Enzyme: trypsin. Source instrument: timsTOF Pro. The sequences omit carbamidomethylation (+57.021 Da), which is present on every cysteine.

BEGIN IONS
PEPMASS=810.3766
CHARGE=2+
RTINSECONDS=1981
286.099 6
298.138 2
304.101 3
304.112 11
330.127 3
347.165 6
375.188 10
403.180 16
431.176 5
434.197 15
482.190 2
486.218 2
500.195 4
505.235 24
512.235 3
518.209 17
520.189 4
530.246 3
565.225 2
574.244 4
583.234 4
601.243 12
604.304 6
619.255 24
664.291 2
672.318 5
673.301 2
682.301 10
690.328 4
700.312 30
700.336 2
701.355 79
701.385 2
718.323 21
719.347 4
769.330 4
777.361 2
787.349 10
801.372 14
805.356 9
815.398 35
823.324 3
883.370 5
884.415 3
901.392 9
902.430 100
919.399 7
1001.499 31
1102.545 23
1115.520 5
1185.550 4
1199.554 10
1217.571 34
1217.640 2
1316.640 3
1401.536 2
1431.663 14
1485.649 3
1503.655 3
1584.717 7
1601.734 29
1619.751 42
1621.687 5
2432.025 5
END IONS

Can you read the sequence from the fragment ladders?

Precursor record: m/z 810.3766 | charge 2+ | neutral mass 1618.739 Da.

Beginning at water plus a proton (19.018), read the y ions from the C-terminus:
y(n) 347.165: +328.147 = a gap of unknown composition
y(n) 434.197: +87.032 = S
y(n) 505.235: +71.038 = A
y(n) 604.304: +99.069 = V
y(n) 701.355: +97.051 = P
y(n) 815.398: +114.043 = N
y(n) 902.430: +87.032 = S
y(n) 1001.499: +99.069 = V
y(n) 1102.545: +101.046 = T
y(n) 1217.571: +115.026 = D
y(n) 1316.640: +99.069 = V
y(n) 1431.663: +115.023 = D
Gap between the last y ion and the whole peptide (MH+): 188.08 = a mass that would fit S + T

The b series is read from the N-terminus and starts from a proton (1.007):
b(n) 304.112: +303.105 = a gap of unknown composition
b(n) 403.180: +99.068 = V
b(n) 518.209: +115.029 = D
b(n) 619.255: +101.046 = T
b(n) 718.323: +99.068 = V
b(n) 805.356: +87.033 = S
b(n) 919.399: +114.043 = N
b(n) 1115.520: +196.121 = a mass that would fit P + V

That gives <gap 188.08>DVDTVSNPVAS<gap 328.147>; these steps do not settle the rest.

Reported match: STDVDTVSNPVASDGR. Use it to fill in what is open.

188.08: ST, 188.080 by calculation
328.147: DGR, 328.150 by calculation
Its calculated mass is 1618.743 Da, and the precursor gives 1618.739.

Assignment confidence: 99%
Fragment annotation:
- 286.099: b3-H2O
- 304.112: b3
- 330.127: internal DVD
- 347.165: y3
- 375.188: a4
- 403.180: b4
- 431.176: internal TDVD
- 434.197: y4
- 500.195: b5-H2O
- 505.235: y5
- 518.209: b5
- 601.243: b6-H2O
- 604.304: y6
- 619.255: b6
- 690.328: a7
- 700.312: b7-H2O
- 701.355: y7
- 718.323: b7
- 777.361: a8
- 787.349: b8-H2O
- 801.372: parent-H2O(2+)
- 805.356: b8
- 815.398: y8
- 884.415: y9-H2O
- 901.392: b9-H2O
- 902.430: y9
- 919.399: b9
- 1001.499: y10
- 1102.545: y11
- 1115.520: b11
- 1199.554: y12-H2O
- 1217.571: y12
- 1316.640: y13
- 1431.663: y14
- 1619.751: parent